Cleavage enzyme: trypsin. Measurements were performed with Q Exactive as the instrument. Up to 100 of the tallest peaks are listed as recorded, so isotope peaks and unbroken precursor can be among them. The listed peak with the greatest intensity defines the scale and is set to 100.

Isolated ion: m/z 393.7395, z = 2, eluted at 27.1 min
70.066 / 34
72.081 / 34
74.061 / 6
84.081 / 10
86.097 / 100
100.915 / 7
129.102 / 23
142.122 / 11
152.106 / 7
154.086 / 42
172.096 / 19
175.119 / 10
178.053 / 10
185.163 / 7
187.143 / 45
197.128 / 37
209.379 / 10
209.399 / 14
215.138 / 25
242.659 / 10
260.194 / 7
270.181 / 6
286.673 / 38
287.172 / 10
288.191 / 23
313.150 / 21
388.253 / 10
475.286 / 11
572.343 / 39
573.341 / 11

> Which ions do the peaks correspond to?
mz,ion
86.10,Imm-L/I
187.14,a2
572.34,y6
286.67,y6++
197.13,b2-H2O
70.07,Imm-P
215.14,b2
129.10,y1-H2O
313.15,int(PSGA)
475.29,y5
84.08,Imm-K-NH3
388.25,y4
287.17,y6++ isotope
260.19,y2
74.06,Imm-T

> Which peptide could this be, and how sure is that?
- LTPSGALK (prob. 0.98)

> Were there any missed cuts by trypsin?
Missed sites: 0.

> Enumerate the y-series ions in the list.
y2, y4, y5 and y6.